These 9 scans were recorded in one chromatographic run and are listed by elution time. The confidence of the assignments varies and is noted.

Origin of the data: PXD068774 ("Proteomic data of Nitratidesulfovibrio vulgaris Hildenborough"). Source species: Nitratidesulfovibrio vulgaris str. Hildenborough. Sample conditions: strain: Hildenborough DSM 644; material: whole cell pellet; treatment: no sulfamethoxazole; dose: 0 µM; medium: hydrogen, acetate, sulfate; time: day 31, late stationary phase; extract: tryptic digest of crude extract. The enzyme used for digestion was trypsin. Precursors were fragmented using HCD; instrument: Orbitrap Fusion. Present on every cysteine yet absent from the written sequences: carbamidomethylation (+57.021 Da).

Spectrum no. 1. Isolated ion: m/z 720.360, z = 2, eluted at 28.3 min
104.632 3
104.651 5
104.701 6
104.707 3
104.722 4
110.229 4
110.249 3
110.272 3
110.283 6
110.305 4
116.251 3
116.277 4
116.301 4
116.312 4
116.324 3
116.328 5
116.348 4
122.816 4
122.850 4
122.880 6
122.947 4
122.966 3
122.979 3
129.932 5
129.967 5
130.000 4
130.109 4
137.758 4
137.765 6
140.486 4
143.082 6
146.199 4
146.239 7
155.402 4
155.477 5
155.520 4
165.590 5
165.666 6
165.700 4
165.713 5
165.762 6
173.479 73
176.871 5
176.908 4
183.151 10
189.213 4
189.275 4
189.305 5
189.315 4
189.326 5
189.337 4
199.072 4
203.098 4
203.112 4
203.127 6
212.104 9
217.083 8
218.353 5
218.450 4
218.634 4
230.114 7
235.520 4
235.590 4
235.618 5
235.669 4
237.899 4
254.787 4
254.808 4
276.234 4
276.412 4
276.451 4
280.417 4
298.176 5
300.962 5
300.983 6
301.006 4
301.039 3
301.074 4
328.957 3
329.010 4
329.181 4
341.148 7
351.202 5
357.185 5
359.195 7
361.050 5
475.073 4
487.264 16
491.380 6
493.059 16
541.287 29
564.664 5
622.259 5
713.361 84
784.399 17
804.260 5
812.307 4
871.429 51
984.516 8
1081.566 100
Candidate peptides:
* AASEPLSAPEGPTGR (confidence 99%)
Labelled peaks: 487.264 y5+, 713.361 y7+ +PE, 357.185 y7++, 784.399 y8+ +A, 871.429 y9+ +S, 984.516 y10+ +L, 1081.566 y11+ +P, 541.287 y11++, 143.082 b2+ +AA, 230.114 b3+ +S, 212.104 b3-H2O+, 341.148 b4-H2O+, 199.072 int SE-H2O, 217.083 int SE, 298.176 int PLS

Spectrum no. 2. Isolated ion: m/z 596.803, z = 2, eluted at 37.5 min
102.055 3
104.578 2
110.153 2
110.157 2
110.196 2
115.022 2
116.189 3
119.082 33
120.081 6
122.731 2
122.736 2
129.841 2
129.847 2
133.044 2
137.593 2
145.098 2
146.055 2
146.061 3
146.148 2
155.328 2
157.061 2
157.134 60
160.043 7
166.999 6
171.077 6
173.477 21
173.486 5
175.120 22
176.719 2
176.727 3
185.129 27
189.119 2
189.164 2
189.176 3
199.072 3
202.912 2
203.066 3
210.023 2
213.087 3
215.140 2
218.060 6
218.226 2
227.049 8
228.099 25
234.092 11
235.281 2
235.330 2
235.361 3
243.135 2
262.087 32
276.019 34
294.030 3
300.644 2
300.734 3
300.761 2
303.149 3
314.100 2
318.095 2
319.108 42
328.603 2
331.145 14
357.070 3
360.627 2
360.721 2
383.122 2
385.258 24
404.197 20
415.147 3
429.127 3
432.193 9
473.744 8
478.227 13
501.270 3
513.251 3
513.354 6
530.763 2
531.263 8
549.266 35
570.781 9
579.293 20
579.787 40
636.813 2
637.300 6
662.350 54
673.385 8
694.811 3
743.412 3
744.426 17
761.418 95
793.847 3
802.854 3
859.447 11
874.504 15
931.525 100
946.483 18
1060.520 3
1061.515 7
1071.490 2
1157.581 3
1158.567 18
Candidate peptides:
* TCGIVLATSDR (confidence 99%)
Labelled peaks: 175.120 y1+ +R, 478.227 y4+ +TSD, 549.266 y5+ +A, 662.350 y6+ +L, 761.418 y7+ +V, 874.504 y8+ +I, 931.525 y9+ +G, 262.087 b2+ +TC, 319.108 b3+ +G, 432.193 b4+ +I, 531.263 b5+ +V, 743.412 y7-H2O+, 513.251 b5-H2O+, 234.092 a2+, 404.197 a4+, 157.134 int LA-CO, 185.129 int LA, 203.066 int SD, 218.060 int CG, 331.145 int CGI, 133.044 immonium C(cam)

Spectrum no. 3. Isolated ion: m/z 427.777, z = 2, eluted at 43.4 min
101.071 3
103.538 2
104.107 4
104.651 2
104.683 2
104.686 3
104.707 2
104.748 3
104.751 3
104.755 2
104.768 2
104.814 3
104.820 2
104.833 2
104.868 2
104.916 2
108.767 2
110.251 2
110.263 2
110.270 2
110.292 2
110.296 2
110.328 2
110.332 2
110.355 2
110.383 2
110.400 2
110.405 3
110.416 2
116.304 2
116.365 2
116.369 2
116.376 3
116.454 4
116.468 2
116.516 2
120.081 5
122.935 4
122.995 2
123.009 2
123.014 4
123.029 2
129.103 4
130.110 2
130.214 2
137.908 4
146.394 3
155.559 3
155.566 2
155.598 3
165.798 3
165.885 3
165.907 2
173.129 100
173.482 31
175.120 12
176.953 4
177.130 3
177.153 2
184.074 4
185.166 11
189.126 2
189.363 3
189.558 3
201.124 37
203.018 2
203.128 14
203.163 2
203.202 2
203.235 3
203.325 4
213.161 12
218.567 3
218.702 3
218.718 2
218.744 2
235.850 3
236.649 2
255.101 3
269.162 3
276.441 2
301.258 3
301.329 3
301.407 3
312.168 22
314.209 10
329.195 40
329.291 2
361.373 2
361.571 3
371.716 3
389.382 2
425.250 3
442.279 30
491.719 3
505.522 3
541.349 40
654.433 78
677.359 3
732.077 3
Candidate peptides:
* TVLVIPGR (confidence 98%)
Labelled peaks: 175.120 y1+ +R, 329.195 y3+ +PG, 442.279 y4+ +I, 541.349 y5+ +V, 654.433 y6+ +L, 201.124 b2+ +TV, 314.209 b3+ +L, 312.168 y3-NH3+, 425.250 y4-NH3+, 173.129 a2+, 185.166 int VL-CO, 213.161 int VL

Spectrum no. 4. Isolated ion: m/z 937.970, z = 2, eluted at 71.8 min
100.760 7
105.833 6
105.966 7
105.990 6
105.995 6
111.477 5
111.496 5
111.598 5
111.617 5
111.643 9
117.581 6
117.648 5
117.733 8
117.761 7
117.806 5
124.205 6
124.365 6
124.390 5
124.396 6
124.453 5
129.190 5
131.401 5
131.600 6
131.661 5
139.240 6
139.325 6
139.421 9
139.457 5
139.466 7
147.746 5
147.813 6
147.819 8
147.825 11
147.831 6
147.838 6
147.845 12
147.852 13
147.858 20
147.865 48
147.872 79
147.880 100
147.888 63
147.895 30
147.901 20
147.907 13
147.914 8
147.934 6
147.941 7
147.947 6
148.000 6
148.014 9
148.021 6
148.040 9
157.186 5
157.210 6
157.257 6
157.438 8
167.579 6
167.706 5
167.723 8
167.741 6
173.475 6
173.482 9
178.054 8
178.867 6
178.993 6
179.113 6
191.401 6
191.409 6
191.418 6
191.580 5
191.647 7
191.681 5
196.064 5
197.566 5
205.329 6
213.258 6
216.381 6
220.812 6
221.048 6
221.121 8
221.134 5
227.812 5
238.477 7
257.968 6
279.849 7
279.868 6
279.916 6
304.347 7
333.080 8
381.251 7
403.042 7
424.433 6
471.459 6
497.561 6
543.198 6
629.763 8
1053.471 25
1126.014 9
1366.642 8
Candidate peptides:
* VPLAQIAEPEYGMETAR (confidence 60%)
Labelled peaks: 1053.471 y9+, 1366.642 y12+ +IAE, 381.251 b4+

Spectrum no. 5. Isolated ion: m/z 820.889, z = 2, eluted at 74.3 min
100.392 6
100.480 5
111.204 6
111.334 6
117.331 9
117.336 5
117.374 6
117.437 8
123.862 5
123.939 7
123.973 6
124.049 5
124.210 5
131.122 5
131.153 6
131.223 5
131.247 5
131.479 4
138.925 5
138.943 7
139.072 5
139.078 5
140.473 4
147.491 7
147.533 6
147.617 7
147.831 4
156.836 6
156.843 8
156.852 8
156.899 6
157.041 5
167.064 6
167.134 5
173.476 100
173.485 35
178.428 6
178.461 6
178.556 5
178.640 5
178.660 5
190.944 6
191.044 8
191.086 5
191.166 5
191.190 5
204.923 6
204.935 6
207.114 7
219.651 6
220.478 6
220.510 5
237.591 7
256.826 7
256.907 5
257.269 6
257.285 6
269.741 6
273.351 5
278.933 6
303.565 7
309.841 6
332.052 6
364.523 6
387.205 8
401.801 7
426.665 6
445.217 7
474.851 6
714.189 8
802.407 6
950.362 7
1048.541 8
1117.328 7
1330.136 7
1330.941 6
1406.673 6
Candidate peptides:
* AYGDWTTTNLQGWK (confidence 60%)
Labelled peaks: 1048.541 y9+, 1406.673 y12+ +GDW, 207.114 a2+

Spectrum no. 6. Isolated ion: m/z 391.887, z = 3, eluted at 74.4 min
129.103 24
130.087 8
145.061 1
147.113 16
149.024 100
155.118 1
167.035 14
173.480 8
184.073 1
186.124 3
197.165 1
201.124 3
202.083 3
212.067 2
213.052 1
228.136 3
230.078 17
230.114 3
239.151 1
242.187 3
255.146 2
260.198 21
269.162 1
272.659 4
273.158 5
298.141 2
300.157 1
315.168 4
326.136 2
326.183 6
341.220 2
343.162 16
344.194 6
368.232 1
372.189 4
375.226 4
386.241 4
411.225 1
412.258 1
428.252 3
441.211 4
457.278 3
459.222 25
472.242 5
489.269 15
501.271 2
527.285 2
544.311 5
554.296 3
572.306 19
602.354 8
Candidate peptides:
* SGKADILNDIK (confidence 99%)
Labelled peaks: 147.113 y1+ +K, 260.198 y2+ +I, 375.226 y3+ +D, 489.269 y4+ +N, 602.354 y5+ +L, 145.061 b2+ +SG, 273.158 b3+ +K, 344.194 b4+ +A, 459.222 b5+ +D, 230.114 b5++, 572.306 b6+ +I, 129.103 y1-H2O+, 130.087 y1-NH3+, 242.187 y2-H2O+, 472.242 y4-NH3+, 255.146 b3-H2O+, 326.183 b4-H2O+, 441.211 b5-H2O+, 554.296 b6-H2O+, 544.311 a6+, 300.157 int ADI, 315.168 int KAD, 341.220 int ILN, 343.162 int LND, 372.189 int GKAD, 428.252 int KADI

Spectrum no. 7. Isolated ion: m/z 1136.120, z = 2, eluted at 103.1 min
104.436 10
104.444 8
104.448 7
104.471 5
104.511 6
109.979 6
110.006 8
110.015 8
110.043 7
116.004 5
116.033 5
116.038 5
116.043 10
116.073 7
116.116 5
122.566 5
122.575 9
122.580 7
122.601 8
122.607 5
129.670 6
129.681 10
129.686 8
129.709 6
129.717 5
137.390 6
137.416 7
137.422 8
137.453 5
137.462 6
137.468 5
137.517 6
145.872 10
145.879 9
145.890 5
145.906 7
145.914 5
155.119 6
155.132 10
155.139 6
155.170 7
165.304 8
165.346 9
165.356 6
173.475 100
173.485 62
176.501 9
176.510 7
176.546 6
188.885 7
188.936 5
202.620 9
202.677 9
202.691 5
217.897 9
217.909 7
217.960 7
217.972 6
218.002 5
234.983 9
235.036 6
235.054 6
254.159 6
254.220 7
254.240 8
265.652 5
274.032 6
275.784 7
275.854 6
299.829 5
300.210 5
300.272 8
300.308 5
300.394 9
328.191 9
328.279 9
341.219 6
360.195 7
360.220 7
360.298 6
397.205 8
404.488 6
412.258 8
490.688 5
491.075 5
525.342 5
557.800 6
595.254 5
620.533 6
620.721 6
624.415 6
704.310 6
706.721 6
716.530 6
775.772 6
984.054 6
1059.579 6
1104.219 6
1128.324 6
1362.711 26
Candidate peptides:
* VLQALVADVPAGAVTTYGDLAAR (confidence 60%)
Labelled peaks: 1362.711 y14+, 341.219 b3+ +VLQ, 412.258 b4+ +A, 525.342 b5+ +L, 624.415 b6+ +V

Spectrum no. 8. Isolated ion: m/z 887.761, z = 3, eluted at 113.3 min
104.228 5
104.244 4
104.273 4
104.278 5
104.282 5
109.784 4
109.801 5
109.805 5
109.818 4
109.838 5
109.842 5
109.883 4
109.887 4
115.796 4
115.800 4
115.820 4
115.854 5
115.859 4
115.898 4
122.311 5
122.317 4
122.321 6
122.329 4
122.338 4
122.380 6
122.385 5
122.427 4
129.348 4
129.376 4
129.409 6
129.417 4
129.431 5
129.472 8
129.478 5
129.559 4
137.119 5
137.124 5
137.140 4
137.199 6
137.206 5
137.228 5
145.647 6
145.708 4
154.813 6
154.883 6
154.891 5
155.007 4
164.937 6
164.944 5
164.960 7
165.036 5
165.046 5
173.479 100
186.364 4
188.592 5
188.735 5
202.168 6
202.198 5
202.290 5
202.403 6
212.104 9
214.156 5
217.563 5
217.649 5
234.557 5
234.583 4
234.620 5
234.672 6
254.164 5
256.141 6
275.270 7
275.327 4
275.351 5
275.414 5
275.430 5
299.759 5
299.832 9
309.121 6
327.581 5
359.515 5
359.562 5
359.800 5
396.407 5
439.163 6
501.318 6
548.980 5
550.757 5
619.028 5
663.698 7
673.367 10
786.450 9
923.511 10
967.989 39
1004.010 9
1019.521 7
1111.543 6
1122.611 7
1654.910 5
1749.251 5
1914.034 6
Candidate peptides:
* NPNNTDAPDLVCEVAQHLGDNIVR (confidence 90%)
Labelled peaks: 501.318 y4+, 673.367 y6+ +GD, 786.450 y7+ +L, 923.511 y8+ +H, 1122.611 y10+ +AQ, 967.989 y17++, 1111.543 y20++ +TDA, 212.104 b2+ +NP, 309.121 b3-NH3+

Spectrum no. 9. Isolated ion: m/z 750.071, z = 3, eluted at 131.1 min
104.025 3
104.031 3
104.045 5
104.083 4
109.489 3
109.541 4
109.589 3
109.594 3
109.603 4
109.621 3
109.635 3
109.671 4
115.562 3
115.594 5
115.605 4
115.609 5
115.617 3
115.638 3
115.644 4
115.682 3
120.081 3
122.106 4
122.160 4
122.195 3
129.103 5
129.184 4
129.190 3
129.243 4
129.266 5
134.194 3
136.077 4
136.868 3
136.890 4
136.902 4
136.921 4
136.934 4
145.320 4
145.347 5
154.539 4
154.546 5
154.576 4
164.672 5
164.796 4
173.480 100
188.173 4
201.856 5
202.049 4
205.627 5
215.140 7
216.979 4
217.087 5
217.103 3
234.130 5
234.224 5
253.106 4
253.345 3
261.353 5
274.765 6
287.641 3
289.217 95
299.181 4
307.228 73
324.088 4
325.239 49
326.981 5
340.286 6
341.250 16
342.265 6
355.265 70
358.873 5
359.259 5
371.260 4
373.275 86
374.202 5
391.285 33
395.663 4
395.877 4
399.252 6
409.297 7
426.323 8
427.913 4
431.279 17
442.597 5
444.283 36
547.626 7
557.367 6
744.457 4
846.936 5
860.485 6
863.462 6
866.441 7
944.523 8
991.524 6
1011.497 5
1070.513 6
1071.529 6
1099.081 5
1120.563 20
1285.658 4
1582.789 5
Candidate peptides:
* LGLIHDDVQEIASNWIPSIK (confidence 90%)
Labelled peaks: 444.283 y4+, 557.367 y5+ +I, 944.523 y8+ +SNW, 863.462 b8+, 991.524 b9+ +Q, 1120.563 b10+ +E, 129.103 y1-H2O+